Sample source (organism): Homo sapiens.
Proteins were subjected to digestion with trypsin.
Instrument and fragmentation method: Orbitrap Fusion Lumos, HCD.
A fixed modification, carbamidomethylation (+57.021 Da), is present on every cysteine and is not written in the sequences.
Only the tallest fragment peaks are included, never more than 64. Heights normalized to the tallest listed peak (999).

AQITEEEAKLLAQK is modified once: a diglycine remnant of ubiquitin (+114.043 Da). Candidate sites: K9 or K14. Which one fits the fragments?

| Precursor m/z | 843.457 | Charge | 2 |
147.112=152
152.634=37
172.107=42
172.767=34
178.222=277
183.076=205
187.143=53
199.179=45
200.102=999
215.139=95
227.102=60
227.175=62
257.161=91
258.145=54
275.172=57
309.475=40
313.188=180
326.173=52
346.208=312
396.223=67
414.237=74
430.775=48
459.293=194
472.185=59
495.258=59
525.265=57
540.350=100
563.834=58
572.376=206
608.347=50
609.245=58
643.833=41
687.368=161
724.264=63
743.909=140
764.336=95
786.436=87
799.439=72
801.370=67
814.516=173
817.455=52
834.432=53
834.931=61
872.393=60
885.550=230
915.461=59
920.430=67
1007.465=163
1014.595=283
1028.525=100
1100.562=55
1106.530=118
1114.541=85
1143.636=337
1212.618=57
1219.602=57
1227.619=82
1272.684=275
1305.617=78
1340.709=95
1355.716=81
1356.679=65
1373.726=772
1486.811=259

Modification site K9, peptide AQITEEEAK[GG]LLAQK. The observation of y3 at 346.208, y4 at 459.293 and y5 at 572.376 is consistent with K9 and inconsistent with K14.

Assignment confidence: confident
Peak assignments:
147.112 y1
172.107 a2
183.076 b2-NH3
187.143 int. IT-CO
199.179 int. LL-CO
200.102 b2
215.139 int. IT
227.175 int. LL
257.161 y2-H2O
258.145 y2-NH3
275.172 y2
313.188 b3
346.208 y3
396.223 b4-H2O
414.237 b4
459.293 y4
525.265 b5-H2O
540.350 int. AK[GG]LL
572.376 y5
687.368 y11++
743.909 y12++
801.370 b7
814.516 y6
872.393 b8
885.550 y7
1014.595 y8
1114.541 b9
1143.636 y9
1227.619 b10
1272.684 y10
1340.709 b11
1355.716 y11-H2O
1373.726 y11
1486.811 y12